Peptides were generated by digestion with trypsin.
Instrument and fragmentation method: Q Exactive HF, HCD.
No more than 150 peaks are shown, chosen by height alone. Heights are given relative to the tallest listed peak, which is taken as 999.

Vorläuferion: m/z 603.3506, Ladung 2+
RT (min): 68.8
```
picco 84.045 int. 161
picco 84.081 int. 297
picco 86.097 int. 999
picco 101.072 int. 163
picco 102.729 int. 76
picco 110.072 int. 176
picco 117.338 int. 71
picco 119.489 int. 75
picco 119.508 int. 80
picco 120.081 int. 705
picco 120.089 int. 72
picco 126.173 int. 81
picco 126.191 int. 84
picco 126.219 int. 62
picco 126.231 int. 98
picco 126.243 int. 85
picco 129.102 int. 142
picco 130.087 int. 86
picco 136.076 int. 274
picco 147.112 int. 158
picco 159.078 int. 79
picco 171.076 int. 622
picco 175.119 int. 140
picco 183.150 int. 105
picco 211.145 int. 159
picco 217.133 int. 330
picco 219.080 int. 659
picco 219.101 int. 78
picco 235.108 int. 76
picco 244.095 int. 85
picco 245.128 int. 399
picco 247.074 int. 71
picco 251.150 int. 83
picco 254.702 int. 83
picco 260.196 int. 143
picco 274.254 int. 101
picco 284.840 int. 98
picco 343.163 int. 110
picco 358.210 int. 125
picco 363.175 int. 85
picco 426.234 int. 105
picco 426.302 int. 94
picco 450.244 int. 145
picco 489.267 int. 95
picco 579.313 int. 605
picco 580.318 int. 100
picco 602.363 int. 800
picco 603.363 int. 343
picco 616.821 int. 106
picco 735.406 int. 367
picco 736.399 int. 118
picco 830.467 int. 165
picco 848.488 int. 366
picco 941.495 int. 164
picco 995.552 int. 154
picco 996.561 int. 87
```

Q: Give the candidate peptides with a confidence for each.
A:
  LPFLGVPFSTK (very strong)

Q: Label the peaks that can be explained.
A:
mz,ion
86.097,immonium L/I
120.081,immonium F
579.313,y_5
245.128,int PF
735.406,y_7
848.488,y_8
217.133,int PF-CO
84.081,immonium K-NH3
830.467,y_8-H2O
211.145,b_2
147.112,y_1
995.552,y_9
129.102,y_1-H2O
358.210,b_3
183.150,a_2
580.318,y_5 isotope
996.561,y_9 isotope
130.087,y_1-NH3
235.108,int FS

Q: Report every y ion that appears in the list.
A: y1, y5, y7, y8 and y9.